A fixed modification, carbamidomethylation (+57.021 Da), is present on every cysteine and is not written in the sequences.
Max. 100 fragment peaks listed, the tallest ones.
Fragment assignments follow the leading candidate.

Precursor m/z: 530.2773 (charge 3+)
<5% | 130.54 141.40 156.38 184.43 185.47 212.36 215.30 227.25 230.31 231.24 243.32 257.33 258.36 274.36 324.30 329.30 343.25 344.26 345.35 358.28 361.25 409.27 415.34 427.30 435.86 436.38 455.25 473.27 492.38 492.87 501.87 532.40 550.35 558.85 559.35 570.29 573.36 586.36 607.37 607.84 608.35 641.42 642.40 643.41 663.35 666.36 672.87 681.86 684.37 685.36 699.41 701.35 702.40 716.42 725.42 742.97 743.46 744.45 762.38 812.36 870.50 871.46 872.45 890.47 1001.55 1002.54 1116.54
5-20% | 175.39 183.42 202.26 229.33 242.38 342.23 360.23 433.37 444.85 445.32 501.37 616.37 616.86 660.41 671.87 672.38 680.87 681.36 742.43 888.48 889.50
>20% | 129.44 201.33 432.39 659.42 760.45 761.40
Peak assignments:
175.39 → y1 +R
274.36 → y2 +V
345.35 → y3 +A
432.39 → y4 +S
659.42 → y6 +QV
760.45 → y7 +T
888.48 → y8 +K
444.85 → y8++
1001.55 → y9 +L
501.37 → y9++
558.85 → y10++ +D
616.37 → y11++ +D
680.87 → y12++ +E
229.33 → b2 +DL
358.28 → b3 +E
701.35 → b6 +DDL
642.40 → y6-NH3
742.43 → y7-H2O
201.33 → a2
433.37 → y4 13C
643.41 → y6-NH3 13C
660.41 → y6 13C
761.40 → y7 13C
889.50 → y8 13C
1002.54 → y9 13C
Candidates: {"DLEDDLKTQVSAVR": "very high"}
Monoisotopic mass: 1587.8104 Da | Share of listed intensity explained: 64% | Bond coverage: 11 of 13 | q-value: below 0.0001 | Source protein: Rho termination factor-like (Tery_0149, Q11A30) | Protein's organism: Trichodesmium erythraeum

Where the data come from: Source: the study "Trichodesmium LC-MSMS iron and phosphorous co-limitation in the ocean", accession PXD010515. The sample was obtained from Trichodesmium erythraeum IMS101. Sample details: strain: IMS101. Cleaved with trypsin. MS used: Orbitrap Fusion. Fragments were measured at unit resolution, so match them within 0.5 m/z.